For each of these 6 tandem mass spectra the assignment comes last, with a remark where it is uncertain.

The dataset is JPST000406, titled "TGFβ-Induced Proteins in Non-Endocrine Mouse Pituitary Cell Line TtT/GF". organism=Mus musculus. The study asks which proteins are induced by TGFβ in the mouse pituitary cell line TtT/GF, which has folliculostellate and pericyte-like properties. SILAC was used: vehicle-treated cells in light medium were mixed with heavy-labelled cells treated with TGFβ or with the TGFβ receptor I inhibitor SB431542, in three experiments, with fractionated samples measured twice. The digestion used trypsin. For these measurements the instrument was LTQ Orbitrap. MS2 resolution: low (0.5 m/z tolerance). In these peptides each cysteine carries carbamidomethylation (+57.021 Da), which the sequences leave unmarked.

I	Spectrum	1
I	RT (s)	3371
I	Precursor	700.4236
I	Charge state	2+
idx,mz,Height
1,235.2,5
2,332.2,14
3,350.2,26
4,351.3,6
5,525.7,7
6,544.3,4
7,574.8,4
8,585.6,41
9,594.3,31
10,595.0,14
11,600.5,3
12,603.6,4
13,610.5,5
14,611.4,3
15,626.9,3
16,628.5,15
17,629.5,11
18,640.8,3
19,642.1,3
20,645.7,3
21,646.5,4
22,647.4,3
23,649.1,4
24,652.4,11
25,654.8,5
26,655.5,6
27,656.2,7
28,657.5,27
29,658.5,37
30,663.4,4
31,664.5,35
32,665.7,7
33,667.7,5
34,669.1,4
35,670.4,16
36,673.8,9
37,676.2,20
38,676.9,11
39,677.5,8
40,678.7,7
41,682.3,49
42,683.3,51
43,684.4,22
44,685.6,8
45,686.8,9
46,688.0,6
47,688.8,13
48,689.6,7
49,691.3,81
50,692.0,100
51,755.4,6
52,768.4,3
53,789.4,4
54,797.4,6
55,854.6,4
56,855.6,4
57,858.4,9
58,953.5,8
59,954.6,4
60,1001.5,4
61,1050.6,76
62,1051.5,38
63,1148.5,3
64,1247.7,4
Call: LVHPGVAEVVFVK(+6) 98%
Backbone bonds with an ion: 7 of 12 | Measured neutral mass: 1398.833 Da
Matched peaks: y7+ 797.4; y9+ 953.5; y10+ 1050.6; y11++ 594.3; b3+ 350.2; b10+ 1001.5; b11+ 1148.5; b12+ 1247.7; y2-NH3+ 235.2; b3-H2O+ 332.2; a7+ 646.5; y11-H2O++ or b6-H2O+ 585.6; parent-H2O++ 691.3; b3+ iso1 351.3; y9+ iso1 954.6; y10+ iso1 1051.5

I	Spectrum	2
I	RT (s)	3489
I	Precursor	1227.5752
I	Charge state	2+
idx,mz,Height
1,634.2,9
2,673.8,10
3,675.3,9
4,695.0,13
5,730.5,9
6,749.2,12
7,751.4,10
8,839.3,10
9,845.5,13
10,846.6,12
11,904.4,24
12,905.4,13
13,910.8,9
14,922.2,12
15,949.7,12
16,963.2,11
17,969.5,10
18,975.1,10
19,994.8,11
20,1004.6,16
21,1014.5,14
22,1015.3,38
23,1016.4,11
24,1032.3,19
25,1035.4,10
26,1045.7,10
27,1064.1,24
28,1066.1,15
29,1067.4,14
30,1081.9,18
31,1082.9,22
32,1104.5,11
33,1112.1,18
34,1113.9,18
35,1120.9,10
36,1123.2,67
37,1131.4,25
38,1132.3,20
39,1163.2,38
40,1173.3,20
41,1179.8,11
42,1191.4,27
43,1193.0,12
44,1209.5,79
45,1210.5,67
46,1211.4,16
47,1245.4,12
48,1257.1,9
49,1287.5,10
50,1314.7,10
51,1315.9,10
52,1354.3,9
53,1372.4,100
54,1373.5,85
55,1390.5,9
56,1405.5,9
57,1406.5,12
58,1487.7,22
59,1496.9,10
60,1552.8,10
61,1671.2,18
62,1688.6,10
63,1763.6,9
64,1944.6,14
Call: TETVCTFQDGALVQHQQWDGK(+6) 99%
Backbone bonds with an ion: 7 of 20 | Measured neutral mass: 2453.136 Da
Matched peaks: y7+ 904.4; y8+ 1032.3; y9+ 1131.4; y12+ 1372.4; y13+ 1487.7; b7+ 839.3; b19++ 1123.2; y8-H2O+ 1014.5; y8-NH3+ 1015.3; b13-NH3+ 1405.5; y7+ iso1 905.4; y8-NH3+ iso1 1016.4; y9+ iso1 1132.3; y12+ iso1 1373.5

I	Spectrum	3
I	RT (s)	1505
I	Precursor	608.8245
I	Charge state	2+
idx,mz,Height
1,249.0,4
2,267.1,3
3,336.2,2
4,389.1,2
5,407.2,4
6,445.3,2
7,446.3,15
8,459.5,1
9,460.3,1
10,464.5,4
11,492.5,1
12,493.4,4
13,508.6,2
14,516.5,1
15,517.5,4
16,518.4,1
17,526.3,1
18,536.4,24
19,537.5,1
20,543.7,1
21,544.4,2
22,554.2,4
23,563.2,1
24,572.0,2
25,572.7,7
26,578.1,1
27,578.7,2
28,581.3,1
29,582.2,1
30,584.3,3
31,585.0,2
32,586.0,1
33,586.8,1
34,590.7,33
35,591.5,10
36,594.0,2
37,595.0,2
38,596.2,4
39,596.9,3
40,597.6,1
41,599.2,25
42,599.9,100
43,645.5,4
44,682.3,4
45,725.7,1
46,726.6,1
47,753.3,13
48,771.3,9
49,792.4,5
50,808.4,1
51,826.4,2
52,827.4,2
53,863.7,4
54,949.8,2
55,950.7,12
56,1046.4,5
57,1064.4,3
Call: EHSAFQAPPVK(+6) 99%
Backbone bonds with an ion: 7 of 10 | Measured neutral mass: 1215.634 Da
Matched peaks: y4+ 446.3; y5+ 517.5; y6+ 645.5; y7+ 792.4; y8+ 863.7; y9+ 950.7; b2+ 267.1; b7+ 771.3; b10+ 1064.4; b2-H2O+ 249.0; b4-H2O+ 407.2; b5-H2O+ 554.2; b6-H2O+ 682.3; b7-H2O+ 753.3; parent-H2O++ 599.9; y5+ iso1 518.4

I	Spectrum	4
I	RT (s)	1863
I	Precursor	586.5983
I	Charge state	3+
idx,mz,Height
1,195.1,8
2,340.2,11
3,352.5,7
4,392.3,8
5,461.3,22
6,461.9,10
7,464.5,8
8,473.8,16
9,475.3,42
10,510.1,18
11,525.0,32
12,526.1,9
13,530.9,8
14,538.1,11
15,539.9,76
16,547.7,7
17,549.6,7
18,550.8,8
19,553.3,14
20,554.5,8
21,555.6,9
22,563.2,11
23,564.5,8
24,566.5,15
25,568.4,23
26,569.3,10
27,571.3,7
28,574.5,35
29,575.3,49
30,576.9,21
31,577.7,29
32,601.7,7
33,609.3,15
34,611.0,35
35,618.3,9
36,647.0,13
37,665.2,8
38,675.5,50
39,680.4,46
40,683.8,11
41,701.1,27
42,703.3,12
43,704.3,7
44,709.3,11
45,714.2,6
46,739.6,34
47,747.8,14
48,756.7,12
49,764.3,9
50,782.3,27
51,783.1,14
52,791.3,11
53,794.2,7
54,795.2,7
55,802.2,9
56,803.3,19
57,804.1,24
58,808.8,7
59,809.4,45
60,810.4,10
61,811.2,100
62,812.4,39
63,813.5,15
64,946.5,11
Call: HGYFCFHEAAEQQK(+6) 99%
Backbone bonds with an ion: 12 of 13 | Measured neutral mass: 1756.773 Da
Matched peaks: y5+ 609.3; y6+ 680.4; y7+ 809.4; y8+ 946.5; y8++ 473.8; y9++ 547.7; y11++ 701.1; y12++ 782.3; y13++ 811.2; b2+ 195.1; b5+ 665.2; b6+ 812.4; b7++ 475.3; b8++ 539.9; b9++ 575.3; b10++ 611.0; b11++ 675.5; b12++ 739.6; b13++ 803.3; y3-NH3+ 392.3; b3-H2O+ 340.2; b8-H2O++ 530.9; b10-H2O++ 601.7; y7+ iso1 810.4; b6+ iso1 813.5

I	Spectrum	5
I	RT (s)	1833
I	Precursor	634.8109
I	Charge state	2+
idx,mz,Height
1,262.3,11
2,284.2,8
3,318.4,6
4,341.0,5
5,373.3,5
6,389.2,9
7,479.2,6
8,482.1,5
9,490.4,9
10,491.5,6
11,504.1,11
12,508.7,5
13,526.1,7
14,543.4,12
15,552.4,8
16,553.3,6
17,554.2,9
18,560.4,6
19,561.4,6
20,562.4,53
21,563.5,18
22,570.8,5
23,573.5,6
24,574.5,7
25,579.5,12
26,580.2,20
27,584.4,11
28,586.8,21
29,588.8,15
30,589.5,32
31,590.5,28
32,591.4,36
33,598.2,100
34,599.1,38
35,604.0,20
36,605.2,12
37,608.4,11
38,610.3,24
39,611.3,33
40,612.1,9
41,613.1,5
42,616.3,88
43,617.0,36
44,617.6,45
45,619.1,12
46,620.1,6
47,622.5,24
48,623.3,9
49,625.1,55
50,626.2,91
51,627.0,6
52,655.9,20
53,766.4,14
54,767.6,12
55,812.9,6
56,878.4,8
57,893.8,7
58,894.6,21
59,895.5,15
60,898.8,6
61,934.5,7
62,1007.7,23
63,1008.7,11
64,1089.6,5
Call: TCIQEFTAHR(+6) 80%
Measured neutral mass: 1267.607 Da
Matched peaks: y2+ 318.4; y3+ 389.2; y4+ 490.4; y6+ 766.4; y7+ 894.6; y8+ 1007.7; y9++ 584.4; b2+ 262.3; b8-NH3+ 934.5; parent-H2O++ 626.2; y7+ iso1 895.5; y8+ iso1 1008.7

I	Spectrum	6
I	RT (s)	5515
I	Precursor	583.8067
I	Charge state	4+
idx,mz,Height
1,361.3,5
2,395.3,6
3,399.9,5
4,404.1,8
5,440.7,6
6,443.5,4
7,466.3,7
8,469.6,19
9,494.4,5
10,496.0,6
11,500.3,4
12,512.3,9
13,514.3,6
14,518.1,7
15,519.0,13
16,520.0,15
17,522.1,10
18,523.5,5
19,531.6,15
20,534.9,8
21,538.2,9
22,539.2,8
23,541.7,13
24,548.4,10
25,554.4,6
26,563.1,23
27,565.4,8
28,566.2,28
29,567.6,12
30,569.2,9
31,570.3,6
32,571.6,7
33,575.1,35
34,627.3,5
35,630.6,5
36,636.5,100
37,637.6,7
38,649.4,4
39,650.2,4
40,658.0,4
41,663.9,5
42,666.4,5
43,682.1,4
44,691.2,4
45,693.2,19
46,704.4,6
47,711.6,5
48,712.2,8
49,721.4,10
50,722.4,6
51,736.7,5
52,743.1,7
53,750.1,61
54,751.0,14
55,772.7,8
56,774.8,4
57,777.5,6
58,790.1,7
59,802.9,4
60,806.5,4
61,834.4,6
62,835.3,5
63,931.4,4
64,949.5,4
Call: QDK(+6)DDIINIFSVASGHLYER(+6) 85%
Backbone bonds with an ion: 4 of 19 | Measured neutral mass: 2331.198 Da
Matched peaks: y10++ 563.1; y11++ 636.5; y13++ 750.1; y14+++ 538.2; b6+ 721.4; b7+ 834.4; b9++ 531.6; y12++ or a6+ 693.2; b6+ iso1 722.4